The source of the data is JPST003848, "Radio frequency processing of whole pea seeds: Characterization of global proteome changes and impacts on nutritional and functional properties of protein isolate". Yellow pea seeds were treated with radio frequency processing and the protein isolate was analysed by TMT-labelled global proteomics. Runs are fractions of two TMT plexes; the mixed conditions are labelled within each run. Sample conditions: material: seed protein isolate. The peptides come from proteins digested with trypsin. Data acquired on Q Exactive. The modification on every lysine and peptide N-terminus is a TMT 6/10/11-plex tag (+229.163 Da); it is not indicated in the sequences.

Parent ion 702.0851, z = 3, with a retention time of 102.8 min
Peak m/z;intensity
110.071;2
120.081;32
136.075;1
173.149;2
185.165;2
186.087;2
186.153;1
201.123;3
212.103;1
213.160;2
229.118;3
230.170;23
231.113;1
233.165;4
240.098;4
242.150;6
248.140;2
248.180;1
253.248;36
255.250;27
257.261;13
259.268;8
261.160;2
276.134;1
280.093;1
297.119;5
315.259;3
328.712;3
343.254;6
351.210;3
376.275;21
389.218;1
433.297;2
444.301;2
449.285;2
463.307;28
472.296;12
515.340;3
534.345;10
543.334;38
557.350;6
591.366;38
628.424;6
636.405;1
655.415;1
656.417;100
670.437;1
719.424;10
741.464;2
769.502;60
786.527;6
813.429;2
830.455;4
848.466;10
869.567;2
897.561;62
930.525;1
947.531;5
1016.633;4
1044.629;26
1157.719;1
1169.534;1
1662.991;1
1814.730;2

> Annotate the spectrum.
376.275 y1 +K; 463.307 y2 +S; 534.345 y3 +A; 591.366 y4 +G; 719.424 y5 +Q; 848.466 y6 +E; 947.531 y7 +V; 343.254 b1 +I; 472.296 b2 +E; 543.334 b3 +A; 656.417 b4 +L; 769.502 b5 +I; 897.561 b6 +Q; 1044.629 b7 +F; 1157.719 b8 +I; 351.210 y5-H2O(2+); 830.455 y6-H2O; 315.259 a1; 444.301 a2; 515.340 a3; 628.424 a4; 869.567 a6; 1016.633 a7; 185.165 int. IV-CO; 186.087 int. QG; 201.123 int. VE-CO; 213.160 int. IV; 229.118 int. VE; 233.165 int. FI-CO; 242.150 int. IQ; 248.140 int. QF-CO; 261.160 int. FI; 276.134 int. QF; 389.218 int. IQF; 120.081 F immonium; 230.170 tag ion

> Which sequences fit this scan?
IEALIQFIVEQGASK
Posterior probability: 0.99
Alternative assignments: n/a

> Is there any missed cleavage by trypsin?
The peptide contains none.

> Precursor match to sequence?
Theoretical m/z = 702.0855, thus error = -0.5 ppm.